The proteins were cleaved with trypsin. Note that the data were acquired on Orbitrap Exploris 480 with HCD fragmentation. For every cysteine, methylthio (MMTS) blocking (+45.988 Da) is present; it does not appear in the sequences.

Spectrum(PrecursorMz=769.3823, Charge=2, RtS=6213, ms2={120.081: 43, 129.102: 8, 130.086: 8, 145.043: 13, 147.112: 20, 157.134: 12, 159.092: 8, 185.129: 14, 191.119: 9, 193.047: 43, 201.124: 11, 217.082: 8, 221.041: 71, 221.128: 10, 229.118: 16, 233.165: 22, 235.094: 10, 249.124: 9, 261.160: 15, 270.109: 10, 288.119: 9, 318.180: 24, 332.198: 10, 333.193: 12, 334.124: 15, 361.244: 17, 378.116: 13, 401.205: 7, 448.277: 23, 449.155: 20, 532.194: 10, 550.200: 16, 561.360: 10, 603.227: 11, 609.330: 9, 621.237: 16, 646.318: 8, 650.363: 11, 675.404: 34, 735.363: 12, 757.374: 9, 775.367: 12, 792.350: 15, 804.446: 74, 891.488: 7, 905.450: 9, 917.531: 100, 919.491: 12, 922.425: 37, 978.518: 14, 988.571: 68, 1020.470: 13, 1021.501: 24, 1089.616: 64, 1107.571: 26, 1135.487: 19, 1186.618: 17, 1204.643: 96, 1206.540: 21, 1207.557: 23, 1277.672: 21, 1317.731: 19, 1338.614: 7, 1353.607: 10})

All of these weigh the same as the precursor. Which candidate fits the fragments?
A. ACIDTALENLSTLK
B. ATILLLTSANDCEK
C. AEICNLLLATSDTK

Best fit: A
Matched b and y ions per candidate: 16 for A, 1 for B and 1 for C.

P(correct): 99%
Matched peaks:
y8	917.53
y11	1204.64
y7	804.45
b2	221.04
y9	988.57
y10	1089.62
a2	193.05
y6	675.40
y4	448.28
b4	449.16
y1	147.11
y12	1317.73
y3	361.24
b6	621.24
b5	550.20
internal ID	229.12
b3	334.12
internal AL	185.13
internal CID	378.12
internal AL-CO	157.13
internal LS	201.12
b6-H2O	603.23
y12-H2O(2+)	650.36
internal DTA-H2O	270.11
b5-H2O	532.19
y5	561.36
internal DTA	288.12
y1-H2O	129.10
y1-NH3	130.09
internal DT	217.08
internal IDTA	401.21
Probable second peptide in the scan: LFGIESSSGTILWK (2+, m/z 769.42): b2 261.16, b3 318.18, y2 333.19, y8 891.49, y10 1107.57, y12 1277.67